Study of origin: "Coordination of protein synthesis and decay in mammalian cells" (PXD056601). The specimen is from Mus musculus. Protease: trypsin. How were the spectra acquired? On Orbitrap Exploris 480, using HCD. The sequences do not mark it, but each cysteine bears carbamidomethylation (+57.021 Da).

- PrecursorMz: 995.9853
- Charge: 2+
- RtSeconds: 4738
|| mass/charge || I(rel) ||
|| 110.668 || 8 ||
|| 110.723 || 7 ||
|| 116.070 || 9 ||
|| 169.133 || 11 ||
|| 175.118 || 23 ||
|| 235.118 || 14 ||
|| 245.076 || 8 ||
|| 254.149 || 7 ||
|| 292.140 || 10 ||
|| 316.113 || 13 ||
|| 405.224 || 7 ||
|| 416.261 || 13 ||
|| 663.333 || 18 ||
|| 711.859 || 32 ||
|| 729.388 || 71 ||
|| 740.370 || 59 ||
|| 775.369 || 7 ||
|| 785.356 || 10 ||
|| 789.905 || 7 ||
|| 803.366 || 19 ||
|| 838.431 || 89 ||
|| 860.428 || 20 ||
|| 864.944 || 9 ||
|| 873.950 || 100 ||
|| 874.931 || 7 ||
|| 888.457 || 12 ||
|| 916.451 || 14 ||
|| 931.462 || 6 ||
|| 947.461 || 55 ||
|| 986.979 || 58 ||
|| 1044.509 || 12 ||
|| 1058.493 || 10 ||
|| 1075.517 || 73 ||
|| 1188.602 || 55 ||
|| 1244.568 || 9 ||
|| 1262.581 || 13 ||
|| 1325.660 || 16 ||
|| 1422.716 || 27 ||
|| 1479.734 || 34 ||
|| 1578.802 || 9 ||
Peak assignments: 175.118: y1, 416.261: y3, 729.388: y6, 860.428: y7, 947.461: y8, 1075.517: y9, 1188.602: y10, 1325.660: y11, 663.333: y11²⁺, 1422.716: y12, 711.859: y12²⁺, 1479.734: y13, 740.370: y13²⁺, 1578.802: y14, 789.905: y14²⁺, 838.431: y15²⁺, 873.950: y16²⁺, 931.462: y17²⁺, 245.076: b2, 316.113: b3, 803.366: b8, 916.451: b9, 1044.509: b10, 1262.581: b12, 1058.493: y9-NH3, 864.944: y16-H2O²⁺, 785.356: b8-H2O, 1244.568: b12-H2O, 775.369: a8, 888.457: a9, 986.979: precursor-H2O²⁺, 235.118: internal PH, 254.149: internal PVG, 292.140: internal GPH, 405.224: internal GPHL
Possible sequences:
- EDAPVGPHLQSMPSEQIR, probability 0.99
Mass error: -0.9 ppm; Bonds covered: 14 of 17; Organism: Mus musculus; Precursor neutral mass: 1989.956 Da